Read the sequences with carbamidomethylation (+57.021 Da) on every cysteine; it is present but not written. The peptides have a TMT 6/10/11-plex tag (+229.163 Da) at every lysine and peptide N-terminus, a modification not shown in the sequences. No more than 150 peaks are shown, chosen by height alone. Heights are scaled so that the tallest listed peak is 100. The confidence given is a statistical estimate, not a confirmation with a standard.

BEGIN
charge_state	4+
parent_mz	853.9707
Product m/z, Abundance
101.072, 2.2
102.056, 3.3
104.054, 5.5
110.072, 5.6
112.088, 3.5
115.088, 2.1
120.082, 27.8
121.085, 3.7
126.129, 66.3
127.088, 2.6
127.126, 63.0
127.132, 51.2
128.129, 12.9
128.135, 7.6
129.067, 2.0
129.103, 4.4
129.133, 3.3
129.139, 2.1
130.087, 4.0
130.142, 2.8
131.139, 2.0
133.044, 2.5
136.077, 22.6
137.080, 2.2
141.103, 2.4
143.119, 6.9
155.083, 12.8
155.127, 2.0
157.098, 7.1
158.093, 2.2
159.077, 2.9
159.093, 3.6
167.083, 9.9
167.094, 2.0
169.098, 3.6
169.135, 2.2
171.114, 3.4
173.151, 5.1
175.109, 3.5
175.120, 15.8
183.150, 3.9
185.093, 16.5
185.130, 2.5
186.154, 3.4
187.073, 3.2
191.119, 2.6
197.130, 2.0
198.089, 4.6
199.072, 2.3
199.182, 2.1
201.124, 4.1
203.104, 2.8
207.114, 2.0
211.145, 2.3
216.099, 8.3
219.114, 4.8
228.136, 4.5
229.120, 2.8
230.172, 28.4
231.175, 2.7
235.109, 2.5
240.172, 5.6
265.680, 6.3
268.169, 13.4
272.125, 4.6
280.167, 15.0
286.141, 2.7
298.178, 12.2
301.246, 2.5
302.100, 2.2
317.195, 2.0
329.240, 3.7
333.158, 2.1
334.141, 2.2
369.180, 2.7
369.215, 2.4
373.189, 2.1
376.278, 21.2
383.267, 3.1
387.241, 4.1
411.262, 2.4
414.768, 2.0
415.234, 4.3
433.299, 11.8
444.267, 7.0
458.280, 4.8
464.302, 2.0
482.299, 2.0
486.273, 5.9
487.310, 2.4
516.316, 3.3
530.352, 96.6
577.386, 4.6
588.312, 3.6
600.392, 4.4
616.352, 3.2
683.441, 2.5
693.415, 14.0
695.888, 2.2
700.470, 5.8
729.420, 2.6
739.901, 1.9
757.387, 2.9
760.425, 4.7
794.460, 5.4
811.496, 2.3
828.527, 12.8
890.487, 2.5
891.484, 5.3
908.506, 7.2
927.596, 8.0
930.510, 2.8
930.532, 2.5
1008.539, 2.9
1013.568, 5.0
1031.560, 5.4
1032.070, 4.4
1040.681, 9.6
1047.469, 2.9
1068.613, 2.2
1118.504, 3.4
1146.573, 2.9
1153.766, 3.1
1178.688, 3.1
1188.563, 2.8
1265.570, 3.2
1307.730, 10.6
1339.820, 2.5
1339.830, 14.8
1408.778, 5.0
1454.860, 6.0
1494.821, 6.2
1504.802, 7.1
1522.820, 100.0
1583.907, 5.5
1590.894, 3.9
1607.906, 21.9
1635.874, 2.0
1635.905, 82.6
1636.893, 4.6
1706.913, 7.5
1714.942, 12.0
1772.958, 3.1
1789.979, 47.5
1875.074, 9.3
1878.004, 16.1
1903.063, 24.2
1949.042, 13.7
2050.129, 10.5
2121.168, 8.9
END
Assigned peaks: 102.056 is immonium E; 120.082 is immonium F; 121.085 is immonium F M+1; 126.129 is reporter; 127.088 is int PG-CO; 127.126 is reporter; 127.132 is reporter; 128.129 is reporter; 128.135 is reporter; 129.103 is int VG-CO; 129.133 is reporter; 129.139 is reporter; 130.142 is reporter; 131.139 is reporter; 136.077 is immonium Y; 137.080 is immonium Y M+1; 143.119 is int GI-CO; 155.083 is int PG; 157.098 is int VG; 171.114 is int GI; 183.150 is int IP-CO; 191.119 is int FA-CO; 198.089 is int TN-H2O; 201.124 is int DI-CO; 211.145 is int IP; 216.099 is int TN; 219.114 is int FA; 228.136 is int NI; 229.120 is int DI; 230.172 is cleaved tag; 231.175 is cleaved tag M+1; 265.680 is y(3)^2+; 268.169 is int IPG; 272.125 is int VGD; 286.141 is int GDI; 301.246 is a(1); 329.240 is b(1); 376.278 is y(1); 415.234 is int PGIF; 433.299 is y(2); 444.267 is b(2); 486.273 is int PGIFA; 487.310 is int EK; 516.316 is b(5)^2+; 530.352 is y(3); 693.415 is y(4); 695.888 is b(8)-H2O^2+; 794.460 is y(5); 891.484 is y(6)-NH3; 908.506 is y(6); 1178.688 is b(6); 1307.730 is b(7); 1408.778 is b(8); 1494.821 is a(9); 1504.802 is b(9)-H2O; 1522.820 is b(9); 1607.906 is a(10); 1635.905 is b(10); 1714.942 is b(11)-H2O; 1772.958 is b(12)-NH3; 1789.979 is b(12); 1875.074 is a(13); 1903.063 is b(13); 2050.129 is b(14); 2121.168 is b(15)
Putative peptide: VDTEKFETNIPGIFAVGDINTYPGK - almost certain
Modifications: only the fixed ones; Bonds covered: 18 of 24; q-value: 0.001; From protein: Ferredoxin--NADP reductase 2 (H16_A2592, Q0K8J6); Position in protein: 294-318; Protein's organism: Cupriavidus necator; Precursor neutral mass: 3411.854 Da; Stretches of unproven order: T3-K5, P11-G12, V16-I19

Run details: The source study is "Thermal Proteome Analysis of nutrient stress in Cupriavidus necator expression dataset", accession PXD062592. The sample was sourced from Cupriavidus necator H16. Cells lysed in urea or heated over a 30–100 °C gradient then lysed; tryptic digestion, TMT-10plex labelling for thermal profiling; nano-LC C18, 300 min gradient; Q Exactive positive mode, top-12 DDA HCD; MaxQuant search. Sample details: strain: H16; material: cells. The digesting enzyme was trypsin. The measurements were made on Q Exactive. Processing: isotope clusters collapsed and converted to charge 1; other peaks left as measured.